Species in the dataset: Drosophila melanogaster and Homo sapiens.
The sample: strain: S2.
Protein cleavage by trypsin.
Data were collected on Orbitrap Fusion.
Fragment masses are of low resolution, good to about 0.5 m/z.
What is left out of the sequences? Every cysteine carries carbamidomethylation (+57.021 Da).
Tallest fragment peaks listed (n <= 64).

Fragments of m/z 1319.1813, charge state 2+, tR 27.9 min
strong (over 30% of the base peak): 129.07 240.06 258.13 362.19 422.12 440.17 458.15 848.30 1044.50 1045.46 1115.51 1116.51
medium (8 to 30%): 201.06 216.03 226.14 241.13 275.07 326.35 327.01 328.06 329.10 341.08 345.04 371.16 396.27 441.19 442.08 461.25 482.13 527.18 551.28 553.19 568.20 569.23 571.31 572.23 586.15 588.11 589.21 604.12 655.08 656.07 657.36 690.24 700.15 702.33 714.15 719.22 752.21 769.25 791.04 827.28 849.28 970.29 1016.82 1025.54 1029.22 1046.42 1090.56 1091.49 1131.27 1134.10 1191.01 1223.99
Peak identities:
m/z 275.07: y2
m/z 362.19: y3
m/z 461.25: y4
m/z 589.21: y5
m/z 690.24: y6
m/z 848.30: y8
m/z 1044.50: y10
m/z 1115.51: y11
m/z 1090.56: y20²⁺
m/z 1134.10: y21²⁺
m/z 258.13: b3
m/z 371.16: b4
m/z 458.15: b5
m/z 571.31: b6
m/z 129.07: y1-H2O
m/z 345.04: y3-NH3
m/z 240.06: b3-H2O
m/z 440.17: b5-H2O
m/z 553.19: b6-H2O
m/z 769.25: b8-NH3
m/z 441.19: b5-H2O+i
m/z 849.28: y8+i
m/z 1045.46: y10+i
m/z 1116.51: y11+i
Assignment: GTVISLQSFLCNSDAPVGTTQVSKK
Estimated confidence: very strong
Formula: C113H189N31O39S
Calculated mass: 2636.3480 Da
Mass error: +0.0 ppm
Matched intensity: 57%
From protein: Eukaryotic initiation factor 4B (eIF4B, Q7PLL3)
Species: Drosophila melanogaster
Measured neutral mass: 2636.348 Da
Residues the ladder does not order: G1-V3, Q7-D14, P16-V17, G18-T19